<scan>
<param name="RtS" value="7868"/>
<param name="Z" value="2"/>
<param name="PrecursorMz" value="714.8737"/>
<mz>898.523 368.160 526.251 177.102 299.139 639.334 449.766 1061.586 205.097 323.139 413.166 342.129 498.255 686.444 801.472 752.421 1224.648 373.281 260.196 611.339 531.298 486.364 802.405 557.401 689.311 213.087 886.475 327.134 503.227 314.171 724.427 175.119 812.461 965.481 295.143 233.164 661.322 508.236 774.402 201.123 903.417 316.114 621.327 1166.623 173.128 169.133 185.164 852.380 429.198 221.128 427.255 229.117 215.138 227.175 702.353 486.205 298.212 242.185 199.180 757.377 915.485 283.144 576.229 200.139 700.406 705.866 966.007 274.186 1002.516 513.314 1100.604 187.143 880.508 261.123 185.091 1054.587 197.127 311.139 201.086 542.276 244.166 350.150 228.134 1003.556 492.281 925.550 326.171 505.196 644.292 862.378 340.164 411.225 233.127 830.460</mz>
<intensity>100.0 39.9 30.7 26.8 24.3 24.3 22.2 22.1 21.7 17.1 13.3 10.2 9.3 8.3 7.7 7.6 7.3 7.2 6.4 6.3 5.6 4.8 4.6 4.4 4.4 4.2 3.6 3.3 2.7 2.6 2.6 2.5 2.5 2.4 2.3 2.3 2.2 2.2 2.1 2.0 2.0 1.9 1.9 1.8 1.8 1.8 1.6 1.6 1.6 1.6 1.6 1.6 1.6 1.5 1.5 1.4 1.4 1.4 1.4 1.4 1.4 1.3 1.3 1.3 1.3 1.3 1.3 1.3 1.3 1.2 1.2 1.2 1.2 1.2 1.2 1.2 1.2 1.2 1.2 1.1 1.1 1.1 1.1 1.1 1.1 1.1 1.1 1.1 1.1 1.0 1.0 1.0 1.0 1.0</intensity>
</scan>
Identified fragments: 177.102 a2 | 185.091 internal-PD-CO | 199.180 internal-LI-CO | 201.086 internal-EA | 205.097 b2 | 213.087 internal-PD | 227.175 internal-LI | 233.127 internal-YP-CO | 242.185 y2-H2O | 260.196 y2 | 261.123 internal-YP | 283.144 internal-FY-CO | 298.212 internal-ALI | 299.139 internal-YY-CO | 311.139 internal-FY | 314.171 internal-EAL | 316.114 internal-DEA | 327.134 internal-YY | 340.164 a3 | 342.129 internal-PDE | 350.150 b3-H2O | 368.160 b3 | 373.281 y3 | 413.166 internal-PDEA | 427.255 internal-EALI | 429.198 internal-DEAL | 449.766 y8++ | 486.364 y4 | 505.196 internal-YPDE | 526.251 internal-PDEAL | 531.298 y9++ | 557.401 y5 | 639.334 internal-PDEALI | 686.444 y6 | 705.866 prec-H2O++ | 801.472 y7 | 880.508 y8-H2O | 898.523 y8 | 1061.586 y9 | 1224.648 y10
Rank 1: GFYYPDEALILK
Probability: 99%
Molecular formula: C70H101N13O19 | Calculated monoisotopic mass: 1427.7337 Da | Bond coverage: 9 of 11 | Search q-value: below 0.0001 | Protein: ATPase dynein-related AAA domain-containing protein (aq_2011, O67811) | Position in protein: 804-815 | Organism: Aquifex aeolicus | Neutral mass: 1427.733 Da

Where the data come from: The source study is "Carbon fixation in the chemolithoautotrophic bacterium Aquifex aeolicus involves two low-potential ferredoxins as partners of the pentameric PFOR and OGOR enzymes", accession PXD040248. Sampled organism(s): Aquifex aeolicus. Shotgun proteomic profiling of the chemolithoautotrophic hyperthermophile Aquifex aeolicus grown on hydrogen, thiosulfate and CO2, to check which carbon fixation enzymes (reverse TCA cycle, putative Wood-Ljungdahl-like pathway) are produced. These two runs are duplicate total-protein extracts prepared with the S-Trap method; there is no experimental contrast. Recorded for this sample: strain: VF5; material: cells; medium: SME mineral medium with thiosulfate under H2/CO2; time: late exponential phase; extract: total protein extract (5% SDS), S-Trap digestion. The proteins had been digested by trypsin. Data were collected with HCD fragmentation on Q Exactive.